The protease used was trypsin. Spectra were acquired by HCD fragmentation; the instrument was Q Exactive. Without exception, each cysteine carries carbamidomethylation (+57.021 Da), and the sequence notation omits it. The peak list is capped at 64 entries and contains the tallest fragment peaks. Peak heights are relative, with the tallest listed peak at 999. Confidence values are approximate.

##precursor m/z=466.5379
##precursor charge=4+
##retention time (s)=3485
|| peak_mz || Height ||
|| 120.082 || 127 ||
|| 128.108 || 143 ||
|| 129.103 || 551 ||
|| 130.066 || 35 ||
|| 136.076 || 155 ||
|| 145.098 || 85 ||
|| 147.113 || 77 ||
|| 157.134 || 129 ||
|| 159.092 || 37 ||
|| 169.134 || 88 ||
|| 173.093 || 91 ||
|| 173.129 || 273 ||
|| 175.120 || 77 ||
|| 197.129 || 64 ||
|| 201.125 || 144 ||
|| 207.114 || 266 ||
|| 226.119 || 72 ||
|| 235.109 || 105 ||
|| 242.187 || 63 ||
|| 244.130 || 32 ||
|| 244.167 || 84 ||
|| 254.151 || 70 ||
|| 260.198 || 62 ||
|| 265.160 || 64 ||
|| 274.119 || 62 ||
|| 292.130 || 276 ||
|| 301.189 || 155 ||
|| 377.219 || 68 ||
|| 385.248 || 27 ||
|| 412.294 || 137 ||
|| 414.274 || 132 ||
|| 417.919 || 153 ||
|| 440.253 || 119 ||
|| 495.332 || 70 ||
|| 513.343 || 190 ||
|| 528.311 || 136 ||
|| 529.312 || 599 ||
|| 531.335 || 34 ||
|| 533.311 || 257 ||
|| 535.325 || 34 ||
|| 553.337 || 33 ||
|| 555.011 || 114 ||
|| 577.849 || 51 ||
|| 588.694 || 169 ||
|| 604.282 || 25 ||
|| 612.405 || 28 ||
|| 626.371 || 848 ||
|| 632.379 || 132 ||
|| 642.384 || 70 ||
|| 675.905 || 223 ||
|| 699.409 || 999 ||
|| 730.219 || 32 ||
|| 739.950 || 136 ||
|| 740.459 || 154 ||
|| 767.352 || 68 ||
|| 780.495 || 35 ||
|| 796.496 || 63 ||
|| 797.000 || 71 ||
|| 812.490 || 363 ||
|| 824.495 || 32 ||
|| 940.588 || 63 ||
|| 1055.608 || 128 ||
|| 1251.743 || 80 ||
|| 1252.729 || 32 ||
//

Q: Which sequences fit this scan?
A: {"VTAIKVPVDKIGEVIGPK": "99%"}

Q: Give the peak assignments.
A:
699.409: y7
626.371: y12++
129.103: y1-H2O
812.490: y8
173.129: a2
675.905: b13++
513.343: b5
588.694: y17+++
301.189: y3
740.459: y14++ 13C
417.919: y12+++
201.125: b2
412.294: int(AIKV)
739.950: y14++
528.311: y10++
414.274: y4
1055.608: y10
440.253: int(PVDK)
555.011: y16+++
173.093: int(TA)
169.134: int(VP-CO)
145.098: int(TA-CO)
244.167: y2
1251.743: y12
147.113: y1
797.000: y15++ 13C
642.384: y6
254.151: b3-H2O
495.332: b5-H2O
197.129: int(VP)
796.496: y15++
242.187: int(IK)
940.588: y9
577.849: y11++
531.335: y15+++
553.337: int(PVDKI)
244.130: int(DK)
612.405: b6
385.248: b4

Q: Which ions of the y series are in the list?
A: y1, y2, y3, y4, y6, y7, y8, y9, y10, y11, y12, y14, y15, y16 and y17.

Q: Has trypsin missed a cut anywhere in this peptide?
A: Yes: after K5 and K10 (2 in all).

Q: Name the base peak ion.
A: Peak m/z 699.409 -> y7: the last 7 residues (GEVIGPK), charge 1+.

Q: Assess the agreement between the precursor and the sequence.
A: The calculated m/z is 466.5383, so the error is -0.9 ppm.